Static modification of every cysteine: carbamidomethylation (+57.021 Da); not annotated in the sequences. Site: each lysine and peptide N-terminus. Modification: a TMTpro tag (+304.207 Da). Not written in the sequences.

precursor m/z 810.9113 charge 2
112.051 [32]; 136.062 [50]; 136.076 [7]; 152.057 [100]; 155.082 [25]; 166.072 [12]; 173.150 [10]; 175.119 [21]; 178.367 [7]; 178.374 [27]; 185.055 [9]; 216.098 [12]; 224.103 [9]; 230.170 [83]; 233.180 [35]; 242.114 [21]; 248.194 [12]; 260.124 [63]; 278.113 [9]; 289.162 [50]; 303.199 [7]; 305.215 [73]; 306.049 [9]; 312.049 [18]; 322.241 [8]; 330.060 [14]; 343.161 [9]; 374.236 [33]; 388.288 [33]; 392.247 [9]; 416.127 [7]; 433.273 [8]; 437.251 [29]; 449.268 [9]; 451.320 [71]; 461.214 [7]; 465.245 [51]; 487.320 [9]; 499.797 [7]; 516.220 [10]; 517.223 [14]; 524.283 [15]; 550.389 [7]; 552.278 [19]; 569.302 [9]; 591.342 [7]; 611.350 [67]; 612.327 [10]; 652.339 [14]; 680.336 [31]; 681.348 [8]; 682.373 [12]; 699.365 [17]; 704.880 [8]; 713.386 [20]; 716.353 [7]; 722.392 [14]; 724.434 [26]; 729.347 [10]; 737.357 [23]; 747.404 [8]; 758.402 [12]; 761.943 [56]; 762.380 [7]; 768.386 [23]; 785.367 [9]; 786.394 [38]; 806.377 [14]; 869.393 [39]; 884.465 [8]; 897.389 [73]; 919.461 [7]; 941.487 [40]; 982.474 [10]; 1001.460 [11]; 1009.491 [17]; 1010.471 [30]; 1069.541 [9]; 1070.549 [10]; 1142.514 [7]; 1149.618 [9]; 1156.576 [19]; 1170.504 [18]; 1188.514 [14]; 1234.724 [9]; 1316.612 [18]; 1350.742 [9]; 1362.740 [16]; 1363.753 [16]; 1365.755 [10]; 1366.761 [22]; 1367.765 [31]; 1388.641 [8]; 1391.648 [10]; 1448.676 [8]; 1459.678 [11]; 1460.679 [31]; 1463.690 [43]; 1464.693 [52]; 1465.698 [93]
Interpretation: CSQGCICK
Confidence: near certain, 99%
PTMs: only the fixed ones
Molecular formula: C53[13C]14H115N15[15N]4O20S3
Precursor mass error: +0.1 ppm
Matched intensity: 31%
Cleavages seen: 7 of 7
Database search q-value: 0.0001
Organism: Mus musculus
Observed mass: 1619.808 Da
Peak annotations: y1+ 451.320, y2+ 611.350, y3+ 724.434, y4+ 884.465, y5+ 941.487, y6+ 1069.541, y7+ 1156.576, b1+ 465.245, b2+ 552.278, b3+ 680.336, b4+ 737.357, b5+ 897.389, b6+ 1010.471, b7+ 1170.504, a1+ 437.251, a2+ 524.283, a3+ 652.339, a5+ 869.393, a6+ 982.474, a7+ 1142.514, tag ion 305.215, y6+ M+1 1070.549

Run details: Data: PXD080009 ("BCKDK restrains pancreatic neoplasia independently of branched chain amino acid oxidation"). Sample source (organism): Mus musculus. Experimental condition: material: pancreas tissue; extract: phosphopeptide enrichment (Fe-NTA). Digestion was done with trypsin. Peptides were fragmented with HCD and the spectra were recorded on Orbitrap Fusion Lumos.